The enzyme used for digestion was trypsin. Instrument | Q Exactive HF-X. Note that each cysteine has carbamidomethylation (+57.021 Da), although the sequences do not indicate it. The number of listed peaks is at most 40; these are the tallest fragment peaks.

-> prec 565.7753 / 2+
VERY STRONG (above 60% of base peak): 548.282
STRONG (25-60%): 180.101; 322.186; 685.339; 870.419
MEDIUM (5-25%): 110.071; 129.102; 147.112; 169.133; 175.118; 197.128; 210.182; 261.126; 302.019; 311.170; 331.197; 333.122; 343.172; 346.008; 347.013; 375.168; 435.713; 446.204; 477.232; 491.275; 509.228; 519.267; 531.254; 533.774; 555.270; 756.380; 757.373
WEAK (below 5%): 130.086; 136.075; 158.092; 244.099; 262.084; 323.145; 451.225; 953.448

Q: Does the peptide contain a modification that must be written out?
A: Yes, this peptide has oxidation on M2.

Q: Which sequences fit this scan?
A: LM[Oxidation]NAHPEFR
Conf.: 0.99

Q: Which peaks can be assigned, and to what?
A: 548.282 [y4]; 322.186 [y2]; 870.419 [y7]; 685.339 [y5]; 110.071 [imm H]; 533.774 [precursor-CH4SO++]; 175.118 [y1]; 261.126 [b2]; 756.380 [y6]; 477.232 [y8-CH4SO++]; 197.128 [b2-CH4SO]; 509.228 [y8++]; 531.254 [y4-NH3]; 375.168 [b3]; 343.172 [y5++]; 446.204 [b4]; 435.713 [y7++]; 311.170 [b3-CH4SO]; 519.267 [b5-CH4SO]; 333.122 [internal-M[Oxidation]NA]; 323.145 [internal-NAH]; 953.448 [y8-CH4SO]; 262.084 [internal-M[Oxidation]N]; 158.092 [y1-NH3]; 451.225 [y3]